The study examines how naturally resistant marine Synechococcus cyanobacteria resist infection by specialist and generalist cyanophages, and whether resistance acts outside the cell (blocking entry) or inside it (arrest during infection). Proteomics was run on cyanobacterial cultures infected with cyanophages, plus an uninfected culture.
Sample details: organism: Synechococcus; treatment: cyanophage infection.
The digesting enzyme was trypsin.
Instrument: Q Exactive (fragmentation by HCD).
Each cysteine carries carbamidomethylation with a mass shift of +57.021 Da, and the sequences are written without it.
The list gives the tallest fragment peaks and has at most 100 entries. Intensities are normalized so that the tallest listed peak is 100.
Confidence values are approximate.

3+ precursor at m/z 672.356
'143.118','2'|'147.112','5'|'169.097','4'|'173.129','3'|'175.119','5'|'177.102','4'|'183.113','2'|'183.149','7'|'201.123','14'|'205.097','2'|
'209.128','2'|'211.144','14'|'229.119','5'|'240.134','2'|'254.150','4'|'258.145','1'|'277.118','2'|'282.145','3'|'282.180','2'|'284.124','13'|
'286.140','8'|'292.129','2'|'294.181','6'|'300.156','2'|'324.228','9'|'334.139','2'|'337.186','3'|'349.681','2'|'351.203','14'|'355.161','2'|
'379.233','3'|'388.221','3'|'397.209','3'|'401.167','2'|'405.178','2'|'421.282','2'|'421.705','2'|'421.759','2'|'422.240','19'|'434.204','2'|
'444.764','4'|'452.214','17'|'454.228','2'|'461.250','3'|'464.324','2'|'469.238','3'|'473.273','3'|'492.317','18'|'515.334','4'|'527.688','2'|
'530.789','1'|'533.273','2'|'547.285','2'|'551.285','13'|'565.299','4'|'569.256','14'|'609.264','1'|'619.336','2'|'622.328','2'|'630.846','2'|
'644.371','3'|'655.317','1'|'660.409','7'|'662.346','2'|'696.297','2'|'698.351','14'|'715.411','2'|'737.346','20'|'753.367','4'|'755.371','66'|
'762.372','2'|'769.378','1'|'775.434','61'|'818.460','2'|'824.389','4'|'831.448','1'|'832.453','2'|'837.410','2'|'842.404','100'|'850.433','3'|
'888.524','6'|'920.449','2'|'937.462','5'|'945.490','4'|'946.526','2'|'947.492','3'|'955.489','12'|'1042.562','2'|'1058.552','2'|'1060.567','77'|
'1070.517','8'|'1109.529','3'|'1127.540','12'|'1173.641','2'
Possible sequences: {"IPIPAPADLGDLSGFEAGFK": "99%"}
Modified residues: none
Formula: C94H143N21O28
Explained intensity: 85%
Backbone bonds with an ion: 17 of 19
Measured neutral mass: 2014.046 Da
Assignments: 842.40 = y8, 1060.57 = b11, 755.37 = y7, 775.43 = b8, 422.24 = y4, 492.32 = b5, 452.21 = PAPAD internal, 211.14 = b2, 698.35 = y6, 569.26 = PADLGD internal, 201.12 = LS internal, 351.20 = y3, 551.29 = y5, 284.12 = PAD internal, 1127.54 = y11, 955.49 = y9, 324.23 = b3, 1070.52 = y10, 286.14 = DLG internal, 660.41 = b7, 183.15 = a2, 888.52 = b9, 294.18 = y2, 229.12 = DL internal, 147.11 = y1, 169.10 = PA internal, 824.39 = y8-18, 753.37 = y15-18(2+), 565.30 = PAPADL internal, 177.10 = GF-28 internal, 379.23 = PIPA internal, 1109.53 = y11-18, 469.24 = y9-18(2+), 337.19 = PAPA internal, 173.13 = LS-28 internal, 397.21 = PADL internal, 401.17 = DLGD internal, 837.41 = y17-18(2+), 205.10 = GF internal, 334.14 = GFE internal, 1173.64 = b12, 464.32 = a5, 533.27 = y5-18, 277.12 = FE internal, 421.71 = y8(2+), 183.11 = LS-18 internal, 240.13 = APA internal, 1042.56 = b11-18, 405.18 = GFEA internal, 349.68 = y6(2+), 454.23 = PADLG internal, 292.13 = SGF internal, 762.37 = y15(2+), 355.16 = APAD internal, 300.16 = ADL internal, 421.28 = b4, 282.18 = IPA internal, 258.15 = LSG internal